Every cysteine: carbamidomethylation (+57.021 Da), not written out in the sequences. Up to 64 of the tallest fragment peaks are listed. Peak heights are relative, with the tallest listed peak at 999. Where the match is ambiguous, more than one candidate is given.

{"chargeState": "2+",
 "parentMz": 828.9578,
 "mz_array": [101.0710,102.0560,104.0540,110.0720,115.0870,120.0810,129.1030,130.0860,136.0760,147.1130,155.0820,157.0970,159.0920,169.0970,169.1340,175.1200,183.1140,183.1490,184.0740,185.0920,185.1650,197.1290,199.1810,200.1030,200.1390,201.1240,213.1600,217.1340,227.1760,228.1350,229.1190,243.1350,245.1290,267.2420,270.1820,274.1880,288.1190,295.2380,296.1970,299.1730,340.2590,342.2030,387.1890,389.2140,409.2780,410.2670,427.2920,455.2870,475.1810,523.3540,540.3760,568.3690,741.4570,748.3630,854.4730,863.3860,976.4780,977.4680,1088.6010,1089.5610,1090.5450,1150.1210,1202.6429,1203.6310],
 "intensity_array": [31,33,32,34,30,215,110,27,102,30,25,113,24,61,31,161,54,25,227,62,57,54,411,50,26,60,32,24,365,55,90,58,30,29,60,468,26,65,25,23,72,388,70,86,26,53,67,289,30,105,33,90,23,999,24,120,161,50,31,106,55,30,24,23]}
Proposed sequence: LLLDLLLDPFDDVR
Assignment confidence: 90%
Formula: C77H125N17O23; Theoretical neutral mass: 1655.9134 Da; Intensity explained: 67%; Bonds covered: 10 of 13; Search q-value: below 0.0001; Protein: Uncharacterized protein (NCU00372, Q7RYT7); Taxon: Neurospora crassa; Measured neutral mass: 1655.901 Da; Order taken from the database: P9-D11
What each peak is:
120.0810 Imm-F
175.1200 y1
199.1810 a2
201.1240 internal LD-28
217.1340 internal PF-28
227.1760 b2
229.1190 internal LD
245.1290 internal PF
274.1880 y2
340.2590 b3
342.2030 internal LLD
389.2140 y3
427.2920 a4
455.2870 b4
475.1810 internal DPFD
540.3760 a5
568.3690 b5
748.3630 y6
863.3860 y7
976.4780 y8
1089.5610 y9
1202.6429 y10

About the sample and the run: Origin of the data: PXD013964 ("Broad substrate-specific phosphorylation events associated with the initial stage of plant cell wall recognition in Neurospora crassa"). The sample originates from Neurospora crassa. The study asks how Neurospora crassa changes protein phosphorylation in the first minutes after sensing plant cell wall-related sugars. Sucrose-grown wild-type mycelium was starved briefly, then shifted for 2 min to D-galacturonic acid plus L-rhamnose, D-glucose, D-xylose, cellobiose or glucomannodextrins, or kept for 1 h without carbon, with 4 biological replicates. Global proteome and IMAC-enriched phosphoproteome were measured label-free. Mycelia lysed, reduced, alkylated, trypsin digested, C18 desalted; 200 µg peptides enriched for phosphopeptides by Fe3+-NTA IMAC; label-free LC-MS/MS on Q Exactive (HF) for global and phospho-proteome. Recorded for this sample: strain: FGSC 2489; genotype: wild type; medium: Vogel's salts, pre-grown on 2% sucrose; treatment: D-galacturonic acid + L-rhamnose; dose: 1 mM each; time: 2 minute. Digestion of the proteins employed trypsin.